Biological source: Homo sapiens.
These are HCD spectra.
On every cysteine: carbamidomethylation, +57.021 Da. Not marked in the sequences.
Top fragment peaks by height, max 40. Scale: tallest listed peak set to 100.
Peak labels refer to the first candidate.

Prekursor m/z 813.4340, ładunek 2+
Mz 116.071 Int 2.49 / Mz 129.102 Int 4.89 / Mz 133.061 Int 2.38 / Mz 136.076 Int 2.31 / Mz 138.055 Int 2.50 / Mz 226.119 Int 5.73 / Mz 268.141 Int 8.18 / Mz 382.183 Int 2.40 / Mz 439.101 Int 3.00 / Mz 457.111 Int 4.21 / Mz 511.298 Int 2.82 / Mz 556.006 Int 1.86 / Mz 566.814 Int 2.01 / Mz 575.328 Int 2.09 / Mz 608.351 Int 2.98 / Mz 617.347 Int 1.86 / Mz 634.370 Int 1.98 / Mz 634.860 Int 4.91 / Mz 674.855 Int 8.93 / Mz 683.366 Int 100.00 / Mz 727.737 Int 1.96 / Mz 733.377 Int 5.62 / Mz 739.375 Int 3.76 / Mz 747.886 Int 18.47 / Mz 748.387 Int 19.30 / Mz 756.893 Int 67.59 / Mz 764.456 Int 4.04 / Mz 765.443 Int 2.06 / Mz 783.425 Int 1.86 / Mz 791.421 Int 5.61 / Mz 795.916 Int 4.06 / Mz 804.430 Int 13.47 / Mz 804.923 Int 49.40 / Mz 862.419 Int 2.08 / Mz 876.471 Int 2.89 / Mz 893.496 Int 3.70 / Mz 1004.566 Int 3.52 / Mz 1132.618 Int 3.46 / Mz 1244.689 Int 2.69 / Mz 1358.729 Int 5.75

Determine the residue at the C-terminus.
L/I, that is, leucine or isoleucine.

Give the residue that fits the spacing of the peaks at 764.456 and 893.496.
For a gap of 129.040, the match is glutamate (E), with residue mass 129.043.

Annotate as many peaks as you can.
y6+ 733.377, y7+ +E 862.419, y10+ +ILR 1244.689, y11+ +N 1358.729, b2+ +[Gln->pyro-Glu]-QR 268.141, b3+ +N 382.183, b5+ +IL 608.351, b6+ +R 764.456, b7+ +E 893.496, b8++ +K 511.298, b9++ +Q 575.328, b11++ +TD 683.366, b12++ +E 747.886, b7-NH3+ 876.471, b8-NH3+ 1004.566, b9-NH3+ 1132.618, b9-NH3++ 566.814, b11-NH3++ 674.855, b12-NH3++ 739.375, precursor-H2O++ 804.430, precursor-NH3++ 804.923, b12++ isotope 748.387

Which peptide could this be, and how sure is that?
[Gln->pyro-Glu]-QRNILREKQTDEI
Certainty: confident

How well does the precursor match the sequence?
The theoretical m/z is 813.4339, which gives an error of +0.1 ppm.

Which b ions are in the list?
b2, b3, b5, b6, b7, b8, b9, b11 and b12.

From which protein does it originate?
Alpha-S1-casein (CSN1S1, P47710), residues 52 to 64.

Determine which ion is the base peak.
m/z 683.366 is assigned as b11++, that is, the first 11 residues (QRNILREKQTD), charge 2+.